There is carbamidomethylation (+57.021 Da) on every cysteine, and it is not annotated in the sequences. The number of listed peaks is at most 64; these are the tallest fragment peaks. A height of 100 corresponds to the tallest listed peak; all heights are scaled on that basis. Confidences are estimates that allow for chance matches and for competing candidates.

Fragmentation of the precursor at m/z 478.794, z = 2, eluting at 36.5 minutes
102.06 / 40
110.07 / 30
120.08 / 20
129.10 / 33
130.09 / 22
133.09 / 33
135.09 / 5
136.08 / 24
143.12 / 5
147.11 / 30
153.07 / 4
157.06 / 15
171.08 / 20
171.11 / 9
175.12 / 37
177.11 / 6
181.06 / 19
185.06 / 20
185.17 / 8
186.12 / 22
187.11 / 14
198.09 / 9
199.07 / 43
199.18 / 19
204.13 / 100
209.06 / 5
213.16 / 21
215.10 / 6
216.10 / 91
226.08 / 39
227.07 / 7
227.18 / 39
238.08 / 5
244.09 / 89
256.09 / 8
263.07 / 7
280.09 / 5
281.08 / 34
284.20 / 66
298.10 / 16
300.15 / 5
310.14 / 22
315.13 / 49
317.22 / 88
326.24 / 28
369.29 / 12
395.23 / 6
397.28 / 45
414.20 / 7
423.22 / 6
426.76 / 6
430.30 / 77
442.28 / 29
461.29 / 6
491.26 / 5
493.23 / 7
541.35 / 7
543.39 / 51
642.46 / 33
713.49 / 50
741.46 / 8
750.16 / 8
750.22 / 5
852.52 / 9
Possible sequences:
1. NEAVILIGK (99%)
Mods: none; Elemental formula: C43H77N11O13; Calculated monoisotopic mass: 955.5702 Da; Backbone bonds with an ion: 7 of 8; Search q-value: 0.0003; Neutral mass: 955.573 Da
Fragment matches:
102.06 / 40 <Imm-E>
110.07 / 30 <none>
120.08 / 20 <none>
129.10 / 33 <y1-H2O>
130.09 / 22 <y1-NH3>
133.09 / 33 <none>
135.09 / 5 <none>
136.08 / 24 <none>
143.12 / 5 <internal AV-CO>
147.11 / 30 <y1>
153.07 / 4 <none>
157.06 / 15 <none>
171.08 / 20 <none>
171.11 / 9 <internal AV>
175.12 / 37 <none>
177.11 / 6 <none>
181.06 / 19 <none>
185.06 / 20 <none>
185.17 / 8 <internal VI-CO>
186.12 / 22 <y2-H2O>
187.11 / 14 <y2-NH3>
198.09 / 9 <none>
199.07 / 43 <none>
199.18 / 19 <internal IL-CO>
204.13 / 100 <y2>
209.06 / 5 <none>
213.16 / 21 <internal VI>
215.10 / 6 <none>
216.10 / 91 <a2>
226.08 / 39 <b2-H2O>
227.07 / 7 <b2-NH3>
227.18 / 39 <internal IL>
238.08 / 5 <none>
244.09 / 89 <b2>
256.09 / 8 <none>
263.07 / 7 <none>
280.09 / 5 <none>
281.08 / 34 <none>
284.20 / 66 <internal AVI>
298.10 / 16 <b3-NH3>
300.15 / 5 <internal EAV>
310.14 / 22 <none>
315.13 / 49 <b3>
317.22 / 88 <y3>
326.24 / 28 <internal VIL>
369.29 / 12 <none>
395.23 / 6 <none>
397.28 / 45 <internal AVIL>
414.20 / 7 <b4>
423.22 / 6 <none>
426.76 / 6 <none>
430.30 / 77 <y4>
442.28 / 29 <none>
461.29 / 6 <none>
491.26 / 5 <none>
493.23 / 7 <none>
541.35 / 7 <none>
543.39 / 51 <y5>
642.46 / 33 <y6>
713.49 / 50 <y7>
741.46 / 8 <none>
750.16 / 8 <none>
750.22 / 5 <none>
852.52 / 9 <none>

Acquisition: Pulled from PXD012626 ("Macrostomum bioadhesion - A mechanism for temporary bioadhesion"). organism=Macrostomum lignano. Recorded for this sample: strain: DV1; material: tail tissue; extract: deglycosylated. The digestion used trypsin. Instrument: Q Exactive; fragmentation: HCD.